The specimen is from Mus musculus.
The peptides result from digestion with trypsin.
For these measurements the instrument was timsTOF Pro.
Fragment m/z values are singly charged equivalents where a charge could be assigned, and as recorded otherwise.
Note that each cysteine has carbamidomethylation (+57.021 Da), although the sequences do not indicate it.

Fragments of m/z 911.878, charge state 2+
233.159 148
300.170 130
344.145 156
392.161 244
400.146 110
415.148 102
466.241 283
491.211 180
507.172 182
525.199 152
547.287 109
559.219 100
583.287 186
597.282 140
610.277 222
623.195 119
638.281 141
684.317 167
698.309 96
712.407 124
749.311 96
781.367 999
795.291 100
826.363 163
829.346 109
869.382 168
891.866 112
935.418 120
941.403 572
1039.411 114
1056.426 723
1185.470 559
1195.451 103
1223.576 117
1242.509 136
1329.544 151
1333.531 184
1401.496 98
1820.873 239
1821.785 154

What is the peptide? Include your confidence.
FLDDFEDCPSMYQR - confident, 99%

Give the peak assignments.
internal LDD 344.145
y3 466.241
b4 491.211
internal DDFE 507.172
y4 597.282
b5 638.281
y5 684.317
b6-18 749.311
y6 781.367
y13-18^2 829.346
y7 941.403
y8-17 1039.411
y8 1056.426
y9 1185.470

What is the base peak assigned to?
The peak at m/z 781.367 comes from y6, that is, the last 6 residues (PSMYQR), charge 1+.

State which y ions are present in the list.
y3, y4, y5, y6, y7, y8 and y9.